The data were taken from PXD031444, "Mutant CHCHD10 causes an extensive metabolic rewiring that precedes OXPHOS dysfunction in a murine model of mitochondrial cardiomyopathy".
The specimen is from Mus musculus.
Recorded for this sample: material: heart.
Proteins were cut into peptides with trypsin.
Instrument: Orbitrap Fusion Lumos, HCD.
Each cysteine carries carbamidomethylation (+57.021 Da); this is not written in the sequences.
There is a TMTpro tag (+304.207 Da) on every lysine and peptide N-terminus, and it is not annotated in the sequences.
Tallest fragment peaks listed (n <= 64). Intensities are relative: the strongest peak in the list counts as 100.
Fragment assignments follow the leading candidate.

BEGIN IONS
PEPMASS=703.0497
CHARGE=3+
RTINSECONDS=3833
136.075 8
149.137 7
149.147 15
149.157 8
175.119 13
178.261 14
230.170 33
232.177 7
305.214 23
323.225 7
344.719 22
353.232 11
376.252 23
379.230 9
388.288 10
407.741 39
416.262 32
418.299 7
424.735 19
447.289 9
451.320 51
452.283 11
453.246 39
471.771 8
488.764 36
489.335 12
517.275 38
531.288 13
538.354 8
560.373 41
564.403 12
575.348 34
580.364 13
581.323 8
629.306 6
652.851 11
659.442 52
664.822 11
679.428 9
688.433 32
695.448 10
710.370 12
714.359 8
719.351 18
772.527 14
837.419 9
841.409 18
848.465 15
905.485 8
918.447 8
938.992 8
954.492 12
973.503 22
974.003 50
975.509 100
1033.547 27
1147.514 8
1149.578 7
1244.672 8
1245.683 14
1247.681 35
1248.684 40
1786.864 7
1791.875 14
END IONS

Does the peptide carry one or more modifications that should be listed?
Yes, it carries deamidation on N15.

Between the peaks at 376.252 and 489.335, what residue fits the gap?
The residue matching the gap of 113.083 is leucine or isoleucine (L/I), residue mass 113.084.

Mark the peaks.
| m/z | ion |
|---|---|
| 175.119 | y1 +R |
| 416.262 | y4 +AAV |
| 531.288 | y5 +N[Deamidated] |
| 719.351 | y7 +GM |
| 918.447 | y9 +AQ |
| 1147.514 | y12 +GGD |
| 376.252 | b1 +A |
| 489.335 | b2 +I |
| 560.373 | b3 +A |
| 659.442 | b4 +V |
| 772.527 | b5 +L |
| 305.214 | whole tag |

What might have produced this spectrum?
AIAVLTSGGDAQGMN[Deamidated]AAVR, 90%

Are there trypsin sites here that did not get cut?
No missed sites.

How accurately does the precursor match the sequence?
Since the calculated m/z is 703.0427, the error works out to +9.9 ppm.